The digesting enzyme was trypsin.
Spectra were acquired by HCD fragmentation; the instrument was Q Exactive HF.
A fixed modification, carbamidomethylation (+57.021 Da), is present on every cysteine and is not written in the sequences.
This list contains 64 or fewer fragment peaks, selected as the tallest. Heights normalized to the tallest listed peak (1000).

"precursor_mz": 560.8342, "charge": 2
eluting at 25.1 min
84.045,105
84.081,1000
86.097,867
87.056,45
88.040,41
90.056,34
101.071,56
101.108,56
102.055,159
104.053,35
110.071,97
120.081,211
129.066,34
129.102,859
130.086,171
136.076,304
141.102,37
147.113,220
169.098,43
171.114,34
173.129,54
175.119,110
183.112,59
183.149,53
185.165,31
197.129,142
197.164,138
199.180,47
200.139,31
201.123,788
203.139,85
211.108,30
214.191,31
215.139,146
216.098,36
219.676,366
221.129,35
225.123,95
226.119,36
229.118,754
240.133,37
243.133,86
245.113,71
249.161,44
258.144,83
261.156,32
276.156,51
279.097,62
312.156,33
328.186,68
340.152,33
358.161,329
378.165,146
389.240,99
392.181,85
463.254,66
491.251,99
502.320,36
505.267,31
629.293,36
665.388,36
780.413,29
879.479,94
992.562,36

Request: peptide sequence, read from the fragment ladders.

The 2+ precursor ion, m/z 560.8342, has neutral mass 1119.654 Da.

The y series goes from the C-terminus, and its starting value is water plus a proton (19.018):
y1 147.113: +128.095 = K
y2 276.156: +129.043 = E
y3 389.240: +113.084 = L/I
y4 502.320: +113.080 = L/I
y5 665.388: +163.068 = Y
y6 780.413: +115.025 = D
y7 879.479: +99.066 = V
y8 992.562: +113.083 = L/I
Interval from the last y ion to the full peptide (MH+): 128.10 = K

The matching peptide is KIVDYILEK; 1119.654 Da is its calculated mass. The ladders do not distinguish L from I.

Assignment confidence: 0.99
Ions assigned:
ion	m/z
Imm-E-H2O	84.045
Imm-K-NH3	84.081
Imm-L/I	86.097
Imm-D	88.040
a1	101.108
Imm-E	102.055
y1-H2O	129.102
y1-NH3	130.086
Imm-Y	136.076
y1	147.113
a2	214.191
y2-H2O	258.144
y2	276.156
IVD internal	328.186
VDY internal	378.165
y3	389.240
DYI internal	392.181
IVDY internal	491.251
y4	502.320
DYIL internal	505.267
y5	665.388
y6	780.413
y7	879.479
y8	992.562